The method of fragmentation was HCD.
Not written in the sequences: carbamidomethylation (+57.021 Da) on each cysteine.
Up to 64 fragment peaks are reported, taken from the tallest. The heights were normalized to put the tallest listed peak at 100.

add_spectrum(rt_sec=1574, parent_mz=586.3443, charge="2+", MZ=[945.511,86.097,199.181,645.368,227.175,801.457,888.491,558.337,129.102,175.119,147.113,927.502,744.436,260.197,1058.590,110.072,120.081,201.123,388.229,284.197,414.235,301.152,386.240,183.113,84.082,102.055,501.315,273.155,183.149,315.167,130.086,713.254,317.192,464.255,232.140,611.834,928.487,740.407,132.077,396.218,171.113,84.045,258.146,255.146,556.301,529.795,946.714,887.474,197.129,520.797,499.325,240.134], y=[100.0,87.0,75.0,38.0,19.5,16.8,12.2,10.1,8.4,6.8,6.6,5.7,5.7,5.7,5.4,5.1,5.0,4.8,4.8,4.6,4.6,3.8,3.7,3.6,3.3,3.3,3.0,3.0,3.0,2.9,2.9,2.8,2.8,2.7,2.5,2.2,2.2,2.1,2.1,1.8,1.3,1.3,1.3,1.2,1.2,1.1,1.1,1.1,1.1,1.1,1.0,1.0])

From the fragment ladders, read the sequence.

At charge 2+, a precursor m/z of 586.3443 gives a neutral mass of 1170.674 Da.

Series: y; read from: C-terminus; start: water plus a proton (19.018):
y1 175.119: +156.101 = R
y3 317.192: +142.073 = perhaps A + A
y4 388.229: +71.037 = A
y5 501.315: +113.086 = L/I
y6 558.337: +57.022 = G
y7 645.368: +87.031 = S
y8 744.436: +99.068 = V
y9 801.457: +57.021 = G
y10 888.491: +87.034 = S
y11 945.511: +57.020 = G
y12 1058.590: +113.079 = L/I
Last y -> MH+ (whole peptide): 113.09 = L/I

b series (read from the N-terminus; start 1.007, a proton):
b2 227.175: +226.168 = perhaps L/I + L/I
b3 284.197: +57.022 = G

Putting the steps together: LLGSGVSGLA<142.073>R. This is not a full sequence. L is written for L/I.

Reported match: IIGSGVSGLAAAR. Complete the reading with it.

142.073: AA, 142.074 by calculation
Whole peptide: calculated 1170.672 Da, measured 1170.674.

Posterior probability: 99%
Matched peaks: imm(L/I) (86.097), IG internal (171.113), y1 (175.119), a2 (199.181), b2 (227.175), IGS-H2O internal (240.134), IGS internal (258.146), b3 (284.197), GSGV internal (301.152), IGSG internal (315.167), y3 (317.192), y4 (388.229), y11-H2O²⁺ (464.255), y5 (501.315), y12-H2O²⁺ (520.797), y6 (558.337), y7 (645.368), y8 (744.436), y9 (801.457), y10 (888.491), y11-H2O (927.502), y11-NH3 (928.487), y11 (945.511), y12 (1058.590)